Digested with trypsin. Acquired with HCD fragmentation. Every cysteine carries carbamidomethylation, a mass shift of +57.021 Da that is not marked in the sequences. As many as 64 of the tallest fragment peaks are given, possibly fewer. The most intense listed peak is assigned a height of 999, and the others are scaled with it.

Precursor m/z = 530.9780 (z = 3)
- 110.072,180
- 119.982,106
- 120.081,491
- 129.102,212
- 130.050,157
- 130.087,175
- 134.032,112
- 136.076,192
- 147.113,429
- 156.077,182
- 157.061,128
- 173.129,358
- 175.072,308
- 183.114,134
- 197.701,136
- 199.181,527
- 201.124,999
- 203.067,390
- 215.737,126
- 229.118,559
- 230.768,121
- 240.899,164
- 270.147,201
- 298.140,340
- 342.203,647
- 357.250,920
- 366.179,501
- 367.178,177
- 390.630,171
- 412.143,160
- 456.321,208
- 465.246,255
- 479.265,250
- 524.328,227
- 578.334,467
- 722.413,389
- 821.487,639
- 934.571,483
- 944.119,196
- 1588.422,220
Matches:
* DSILDIIVEHVPLK (confidence 99%)
PTMs: none
Neutral mass: 1589.912 Da
Interpreted peaks:
- 110.072,180 [H immonium]
- 119.982,106 [?]
- 120.081,491 [?]
- 129.102,212 [y1-H2O]
- 130.050,157 [?]
- 130.087,175 [y1-NH3]
- 134.032,112 [?]
- 136.076,192 [?]
- 147.113,429 [y1]
- 156.077,182 [?]
- 157.061,128 [?]
- 173.129,358 [?]
- 175.072,308 [a2]
- 183.114,134 [?]
- 197.701,136 [?]
- 199.181,527 [?]
- 201.124,999 [?]
- 203.067,390 [b2]
- 215.737,126 [?]
- 229.118,559 [?]
- 230.768,121 [?]
- 240.899,164 [?]
- 270.147,201 [?]
- 298.140,340 [b3-H2O]
- 342.203,647 [ILD internal]
- 357.250,920 [y3]
- 366.179,501 [VEH internal]
- 367.178,177 [?]
- 390.630,171 [?]
- 412.143,160 [?]
- 456.321,208 [y4]
- 465.246,255 [VEHV internal]
- 479.265,250 [?]
- 524.328,227 [y9++]
- 578.334,467 [?]
- 722.413,389 [y6]
- 821.487,639 [y7]
- 934.571,483 [y8]
- 944.119,196 [?]
- 1588.422,220 [?]